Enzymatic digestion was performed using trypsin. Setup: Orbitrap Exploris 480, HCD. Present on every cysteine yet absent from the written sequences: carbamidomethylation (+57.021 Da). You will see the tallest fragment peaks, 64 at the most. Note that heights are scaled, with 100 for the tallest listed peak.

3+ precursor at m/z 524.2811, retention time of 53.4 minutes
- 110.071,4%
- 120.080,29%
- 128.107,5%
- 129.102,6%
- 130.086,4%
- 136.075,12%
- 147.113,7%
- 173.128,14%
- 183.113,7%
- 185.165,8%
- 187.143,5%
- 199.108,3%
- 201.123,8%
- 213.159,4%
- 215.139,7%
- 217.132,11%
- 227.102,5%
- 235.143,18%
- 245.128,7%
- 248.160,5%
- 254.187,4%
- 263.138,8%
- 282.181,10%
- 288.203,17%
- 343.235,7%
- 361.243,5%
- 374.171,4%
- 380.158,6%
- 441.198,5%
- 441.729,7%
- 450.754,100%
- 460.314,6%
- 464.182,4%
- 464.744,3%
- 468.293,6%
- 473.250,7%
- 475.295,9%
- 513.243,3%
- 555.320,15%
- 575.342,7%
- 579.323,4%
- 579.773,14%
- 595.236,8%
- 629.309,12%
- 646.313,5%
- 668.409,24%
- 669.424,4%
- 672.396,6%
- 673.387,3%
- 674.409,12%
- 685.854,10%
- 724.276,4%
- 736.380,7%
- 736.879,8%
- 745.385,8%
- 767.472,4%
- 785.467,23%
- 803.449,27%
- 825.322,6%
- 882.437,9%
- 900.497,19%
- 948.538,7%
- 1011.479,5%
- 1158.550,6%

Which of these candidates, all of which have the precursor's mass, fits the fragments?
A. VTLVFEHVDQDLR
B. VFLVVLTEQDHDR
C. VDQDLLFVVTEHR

VTLVFEHVDQDLR (A). Per candidate, the matched b and y ions number 12 for A, 1 for B and 1 for C.

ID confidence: 0.99
Annotation:
y2: 288.203
y5: 646.313
y6: 745.385
y7: 882.437
y7^2: 441.729
y8: 1011.479
y9: 1158.550
y9^2: 579.773
y10^2: 629.309
y11^2: 685.854
y12^2: 736.380
b2: 201.123
b2-H2O: 183.113
a2: 173.128
int VFEH: 513.243
Imm-H: 110.071
Imm-F: 120.080
y12^2 iso1: 736.879
Looks chimeric with: FPEVDVLTK, charge 2, m/z 524.29; its peaks: y1 147.113, b2 245.128, y2 248.160, y3 361.243, b3 374.171, y4 460.314, y5 575.342, y6 674.409, y7 803.449, y8 900.497